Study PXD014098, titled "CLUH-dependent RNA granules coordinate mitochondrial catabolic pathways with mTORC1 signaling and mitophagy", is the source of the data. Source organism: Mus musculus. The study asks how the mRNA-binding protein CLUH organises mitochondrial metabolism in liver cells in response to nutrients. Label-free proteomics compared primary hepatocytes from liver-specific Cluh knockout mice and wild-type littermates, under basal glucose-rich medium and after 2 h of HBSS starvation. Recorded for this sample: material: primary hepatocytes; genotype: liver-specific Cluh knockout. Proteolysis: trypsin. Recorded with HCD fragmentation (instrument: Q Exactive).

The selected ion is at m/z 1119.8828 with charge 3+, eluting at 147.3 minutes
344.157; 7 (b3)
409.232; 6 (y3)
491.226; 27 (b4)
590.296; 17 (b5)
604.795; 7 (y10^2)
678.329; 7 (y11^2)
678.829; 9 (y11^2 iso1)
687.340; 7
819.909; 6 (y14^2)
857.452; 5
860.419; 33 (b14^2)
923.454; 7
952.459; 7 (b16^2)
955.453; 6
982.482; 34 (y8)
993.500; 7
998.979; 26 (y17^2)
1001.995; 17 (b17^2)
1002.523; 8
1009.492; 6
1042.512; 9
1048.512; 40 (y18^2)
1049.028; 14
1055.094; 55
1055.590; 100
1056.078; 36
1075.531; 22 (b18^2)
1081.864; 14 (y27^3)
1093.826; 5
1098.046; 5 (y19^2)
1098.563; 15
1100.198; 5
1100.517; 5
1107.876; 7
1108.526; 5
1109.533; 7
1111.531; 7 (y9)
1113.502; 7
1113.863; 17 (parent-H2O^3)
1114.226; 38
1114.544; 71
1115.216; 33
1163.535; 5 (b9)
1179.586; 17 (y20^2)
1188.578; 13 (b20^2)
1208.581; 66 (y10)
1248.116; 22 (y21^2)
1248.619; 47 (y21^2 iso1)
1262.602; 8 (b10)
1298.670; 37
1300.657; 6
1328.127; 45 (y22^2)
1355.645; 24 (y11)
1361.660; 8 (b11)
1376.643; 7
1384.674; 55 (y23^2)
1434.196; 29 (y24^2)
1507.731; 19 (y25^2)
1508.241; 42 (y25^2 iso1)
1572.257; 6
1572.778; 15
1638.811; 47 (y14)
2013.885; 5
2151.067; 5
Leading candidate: NTQFVLC(+57.02)HYVVSRDPSVFPEPNSFQPHR
Estimated confidence: very high
Mods: carbamidomethylation on C7
Molecular formula: C151H221N43O43S
Calculated mass: 3356.6149 Da
Share of listed intensity explained: 58%
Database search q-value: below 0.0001
Source protein: Sterol 26-hydroxylase, mitochondrial (Cyp27a1, Q9DBG1)
Position in protein: 424-451
Protein's organism: Mus musculus
Precursor neutral mass: 3356.627 Da
Order not fixed by the main ion series: T2-Q3, S12-D14, P15-S16, P21-Q25, P26-R28